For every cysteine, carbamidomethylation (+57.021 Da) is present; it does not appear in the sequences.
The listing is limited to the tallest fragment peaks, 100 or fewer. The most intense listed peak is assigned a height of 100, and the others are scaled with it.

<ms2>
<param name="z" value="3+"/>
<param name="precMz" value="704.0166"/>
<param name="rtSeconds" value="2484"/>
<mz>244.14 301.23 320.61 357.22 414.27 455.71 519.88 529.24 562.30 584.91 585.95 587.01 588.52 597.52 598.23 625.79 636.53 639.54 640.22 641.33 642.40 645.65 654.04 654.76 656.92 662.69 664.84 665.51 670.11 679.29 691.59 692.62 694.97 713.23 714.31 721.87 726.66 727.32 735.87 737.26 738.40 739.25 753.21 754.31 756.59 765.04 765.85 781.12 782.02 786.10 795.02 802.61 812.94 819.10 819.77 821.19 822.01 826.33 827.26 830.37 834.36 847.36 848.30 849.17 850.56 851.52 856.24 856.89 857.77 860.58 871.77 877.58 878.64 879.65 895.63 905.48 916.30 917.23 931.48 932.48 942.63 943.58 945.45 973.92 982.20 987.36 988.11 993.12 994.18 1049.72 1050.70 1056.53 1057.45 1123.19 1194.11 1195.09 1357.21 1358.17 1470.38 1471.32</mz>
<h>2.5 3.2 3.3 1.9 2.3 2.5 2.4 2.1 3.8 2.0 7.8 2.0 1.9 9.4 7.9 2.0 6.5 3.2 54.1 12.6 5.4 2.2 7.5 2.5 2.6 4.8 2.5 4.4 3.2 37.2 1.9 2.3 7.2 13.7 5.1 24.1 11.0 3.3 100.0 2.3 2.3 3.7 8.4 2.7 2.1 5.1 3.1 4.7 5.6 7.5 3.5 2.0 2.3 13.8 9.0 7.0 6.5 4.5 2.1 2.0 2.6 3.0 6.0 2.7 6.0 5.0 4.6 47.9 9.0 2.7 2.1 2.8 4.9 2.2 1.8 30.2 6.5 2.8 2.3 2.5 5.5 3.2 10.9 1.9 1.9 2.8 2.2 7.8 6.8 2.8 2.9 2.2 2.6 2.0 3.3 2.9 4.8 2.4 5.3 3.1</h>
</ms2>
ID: GYGIM[Oxidation]AHTFEAYLPELPGK
Reliability: firm, 99%
Alternatives: -
PTMs: oxidation on M5 | Formula: C98H144N22O28S | Theoretical neutral mass: 2109.0241 Da | Precursor mass error: +1.8 ppm | Share of listed intensity explained: 45% | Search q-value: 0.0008 | Protein: Large ribosomal subunit assembly factor BipA (bipA, A0A2T5IRC9) | Protein positions: 465-483 | Species: Trichococcus patagoniensis
Peak labels: 597.52 b11²⁺, 640.22 y6, 641.33 y6 M+1, 679.29 b12²⁺, 726.66 b13-H2O²⁺, 735.87 b13²⁺, 753.21 y7, 754.31 y7 M+1, 819.10 a8, 905.48 b16²⁺, 916.30 y8, 917.23 y8 M+1, 945.45 y17²⁺, 987.36 y9, 1123.19 b10, 1470.38 b13, 1471.32 b13 M+1

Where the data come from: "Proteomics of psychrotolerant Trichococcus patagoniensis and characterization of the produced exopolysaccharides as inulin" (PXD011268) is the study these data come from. The sample is from Trichococcus patagoniensis. Conditions of this sample: strain: DSM 18806T; material: cells; treatment: growth at 0 °C; extract: French press lysate, in-gel tryptic digest; fraction: gel slice b. Protease for the digest: trypsin. Acquired on LTQ Orbitrap with CID. Fragment m/z values are accurate only to about 0.5.